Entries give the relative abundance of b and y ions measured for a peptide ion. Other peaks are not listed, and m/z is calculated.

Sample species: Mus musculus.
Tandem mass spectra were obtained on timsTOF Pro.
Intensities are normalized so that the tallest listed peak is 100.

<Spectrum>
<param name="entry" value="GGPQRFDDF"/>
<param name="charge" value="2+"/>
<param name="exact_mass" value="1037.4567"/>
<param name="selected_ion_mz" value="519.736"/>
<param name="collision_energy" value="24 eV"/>
<mz>340.162 396.140 496.263 543.209 643.331 699.310 758.358 827.368 873.385 924.421 981.442</mz>
<int>49 20 26 37 27 19 100 38 69 26 4</int>
<assignment>"b(4)" "y(3)" "b(5)" "y(4)" "b(6)" "y(5)" "b(7)" "y(6)" "b(8)" "y(7)" "y(8)"</assignment>
</Spectrum>

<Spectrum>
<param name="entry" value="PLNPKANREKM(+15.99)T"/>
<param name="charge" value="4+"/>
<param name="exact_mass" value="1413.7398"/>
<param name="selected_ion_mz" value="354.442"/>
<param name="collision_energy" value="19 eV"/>
<mz>325.187 340.673 395.196 422.240 433.213 497.261 524.238 545.787 550.335 574.830 602.809 680.340 794.383 865.420 993.515</mz>
<int>53 54 37 100 62 66 47 79 30 92 94 47 56 26 44</int>
<assignment>"b(3)" "y(5)(2+)" "y(3)" "b(4)" "y(7)(2+)" "y(8)(2+)" "y(4)" "y(9)(2+)" "b(5)" "b(10)(2+)" "y(10)(2+)" "y(5)" "y(6)" "y(7)" "y(8)"</assignment>
</Spectrum>

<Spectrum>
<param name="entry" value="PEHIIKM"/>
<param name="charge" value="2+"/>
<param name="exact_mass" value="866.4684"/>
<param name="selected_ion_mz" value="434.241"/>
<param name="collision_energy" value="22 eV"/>
<mz>364.162 391.237 477.246 590.330 641.380 718.425 770.423</mz>
<int>70 85 75 100 74 36 14</int>
<assignment>"b(3)" "y(3)" "b(4)" "b(5)" "y(5)" "b(6)" "y(6)"</assignment>
</Spectrum>

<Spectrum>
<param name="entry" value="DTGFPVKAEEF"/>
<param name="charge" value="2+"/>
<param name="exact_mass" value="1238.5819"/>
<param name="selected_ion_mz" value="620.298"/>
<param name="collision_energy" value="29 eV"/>
<mz>295.129 421.172 424.171 518.225 617.293 623.304 722.372 745.388 816.425 819.425 945.468 966.493 1023.515 1074.510</mz>
<int>21 53 20 26 23 29 24 20 37 100 20 16 38 28</int>
<assignment>"y(2)" "b(4)" "y(3)" "b(5)" "b(6)" "y(5)" "y(6)" "b(7)" "b(8)" "y(7)" "b(9)" "y(8)" "y(9)" "b(10)"</assignment>
</Spectrum>